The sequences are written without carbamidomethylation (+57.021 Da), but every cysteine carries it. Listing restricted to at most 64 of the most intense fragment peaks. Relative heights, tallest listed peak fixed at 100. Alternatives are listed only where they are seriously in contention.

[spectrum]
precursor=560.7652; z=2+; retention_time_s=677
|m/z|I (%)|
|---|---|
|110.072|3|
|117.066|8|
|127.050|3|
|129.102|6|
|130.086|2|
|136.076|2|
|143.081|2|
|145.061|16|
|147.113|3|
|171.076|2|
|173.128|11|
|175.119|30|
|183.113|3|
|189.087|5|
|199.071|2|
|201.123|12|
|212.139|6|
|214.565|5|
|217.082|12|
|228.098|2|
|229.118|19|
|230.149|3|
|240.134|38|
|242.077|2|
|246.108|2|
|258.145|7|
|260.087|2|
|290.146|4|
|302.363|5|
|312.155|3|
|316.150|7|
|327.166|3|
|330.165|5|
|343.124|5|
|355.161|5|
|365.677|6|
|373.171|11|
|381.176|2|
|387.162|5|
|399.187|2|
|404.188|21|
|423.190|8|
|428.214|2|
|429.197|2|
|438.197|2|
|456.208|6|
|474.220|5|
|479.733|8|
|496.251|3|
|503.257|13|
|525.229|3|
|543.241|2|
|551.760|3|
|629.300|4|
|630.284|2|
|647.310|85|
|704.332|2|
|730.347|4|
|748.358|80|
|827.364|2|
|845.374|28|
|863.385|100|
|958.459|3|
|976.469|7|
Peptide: GSLDTSGVNDR
P(correct): 99%
Close rivals: n/a
Elemental formula: C43H73N15O20
Monoisotopic mass: 1119.5156 Da
Matched intensity: 90%
Bond coverage: 8 of 10
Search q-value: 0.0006
Source protein: Small ribosomal subunit protein uS12 (rpsL, Q5ZYP8)
Position in protein: 100-110
Protein's organism: Legionella pneumophila
Observed mass: 1119.516 Da
Order taken from the database: G1-S2, S6-G7
Annotation: a2 = 117.066, b2-H2O = 127.050, b2 = 145.061, int(TS-H2O) = 171.076, int(SL-CO) = 173.128, y1 = 175.119, int(SL-H2O) = 183.113, int(TS) = 189.087, int(DT-H2O) = 199.071, int(SL) = 201.123, int(DT) = 217.082, int(TSG-H2O) = 228.098, int(LD) = 229.118, a3 = 230.149, b3-H2O = 240.134, int(TSG) = 246.108, b3 = 258.145, y2 = 290.146, int(LDT-H2O) = 312.155, int(SLD) = 316.150, int(LDT) = 330.165, b4-H2O = 355.161, y7-H2O++ = 365.677, b4 = 373.171, y3-NH3 = 387.162, y3 = 404.188, y8-H2O++ = 423.190, b5-H2O = 456.208, b5 = 474.220, y9-H2O++ = 479.733, y4 = 503.257, b6-H2O = 543.241, parent-H2O++ = 551.760, y6-H2O = 629.300, y6-NH3 = 630.284, y6 = 647.310, y7-H2O = 730.347, y7 = 748.358, y8-H2O = 845.374, y8 = 863.385, y9-H2O = 958.459, y9 = 976.469

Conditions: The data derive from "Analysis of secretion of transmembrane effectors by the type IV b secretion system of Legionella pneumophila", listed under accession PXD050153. Organism: Legionella pneumophila. Enzyme used for proteolysis: trypsin. Mass spectrometer: Q Exactive. Fragmentation method: HCD.